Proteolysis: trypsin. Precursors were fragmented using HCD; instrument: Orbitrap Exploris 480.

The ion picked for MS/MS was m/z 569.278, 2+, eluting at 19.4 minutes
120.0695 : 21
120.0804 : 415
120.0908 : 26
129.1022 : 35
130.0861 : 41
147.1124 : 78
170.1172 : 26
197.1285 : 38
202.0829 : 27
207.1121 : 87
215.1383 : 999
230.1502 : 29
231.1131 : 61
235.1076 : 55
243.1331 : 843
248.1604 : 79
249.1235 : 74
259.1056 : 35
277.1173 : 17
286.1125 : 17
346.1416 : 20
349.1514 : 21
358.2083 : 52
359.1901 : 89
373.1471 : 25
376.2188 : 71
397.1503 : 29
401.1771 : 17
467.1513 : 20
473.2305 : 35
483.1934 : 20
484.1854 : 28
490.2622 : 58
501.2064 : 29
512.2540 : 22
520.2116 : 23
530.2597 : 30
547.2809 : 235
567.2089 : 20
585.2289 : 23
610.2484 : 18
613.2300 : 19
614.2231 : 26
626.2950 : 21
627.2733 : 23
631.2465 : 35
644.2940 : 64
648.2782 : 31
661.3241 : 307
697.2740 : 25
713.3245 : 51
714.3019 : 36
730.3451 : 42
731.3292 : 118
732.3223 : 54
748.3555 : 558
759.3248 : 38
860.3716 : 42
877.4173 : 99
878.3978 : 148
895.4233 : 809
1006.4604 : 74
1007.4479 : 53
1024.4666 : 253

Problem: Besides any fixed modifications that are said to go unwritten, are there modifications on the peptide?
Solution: No reportable modification.

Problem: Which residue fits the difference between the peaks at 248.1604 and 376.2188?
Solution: Spacing 128.0584 -> glutamine (Q), residue mass 128.0586.

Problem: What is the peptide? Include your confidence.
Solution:
- IEFSNGNQTK (prob. 99%)

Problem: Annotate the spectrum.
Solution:
imm. F 120.0804
y1-H2O 129.1022
y1-NH3 130.0861
y1 147.1124
internal-SN 202.0829
internal-FS-CO 207.1121
a2 215.1383
y2-H2O 230.1502
internal-FS 235.1076
b2 243.1331
y2 248.1604
internal-EF-CO 249.1235
internal-EF-H2O 259.1056
internal-EF 277.1173
internal-NGN 286.1125
internal-FSN 349.1514
y3-H2O 358.2083
y3-NH3 359.1901
internal-SNGN 373.1471
y3 376.2188
internal-GNQT 401.1771
y4-NH3 473.2305
y4 490.2622
y5-NH3 530.2597
y5 547.2809
y6-NH3 644.2940
y6 661.3241
y7-H2O 730.3451
y7-NH3 731.3292
y7 748.3555
y8-H2O 877.4173
y8-NH3 878.3978
y8 895.4233
y9-H2O 1006.4604
y9-NH3 1007.4479
y9 1024.4666